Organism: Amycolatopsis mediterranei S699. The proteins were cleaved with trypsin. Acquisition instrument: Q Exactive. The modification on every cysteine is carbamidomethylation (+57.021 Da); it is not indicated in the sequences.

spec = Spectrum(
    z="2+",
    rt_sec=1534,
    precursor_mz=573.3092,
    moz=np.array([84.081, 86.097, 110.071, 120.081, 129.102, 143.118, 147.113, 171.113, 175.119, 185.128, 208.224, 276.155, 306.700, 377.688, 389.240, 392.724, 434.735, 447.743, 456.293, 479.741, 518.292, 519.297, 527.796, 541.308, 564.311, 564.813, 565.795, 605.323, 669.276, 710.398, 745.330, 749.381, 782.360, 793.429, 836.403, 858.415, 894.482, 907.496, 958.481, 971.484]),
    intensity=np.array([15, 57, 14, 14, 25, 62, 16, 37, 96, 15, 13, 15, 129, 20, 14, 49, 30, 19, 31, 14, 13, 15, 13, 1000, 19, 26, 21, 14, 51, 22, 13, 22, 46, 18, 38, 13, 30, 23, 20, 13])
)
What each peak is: p-CH4SO++ 541.308, y5++ 306.700, y1 175.119, a2 143.118, immonium L/I 86.097, b2 171.113, y4 456.293, b9-CH4SO 907.496, y6-NH3 710.398, y8-NH3 958.481, y8-NH3++ 479.741, b8 858.415
Interpretation: AVTM[Oxidation]DRPALR
Probability: 99%
Formula: C47H84N16O15S
Calculated monoisotopic mass: 1144.6023 Da
Mass error: +1.4 ppm
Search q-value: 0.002
From protein: CRP-like cAMP-activated global transcriptional regulator (RAM_45315, A0A9R0P7B9)
Taxon: Amycolatopsis mediterranei
Precursor neutral mass: 1144.604 Da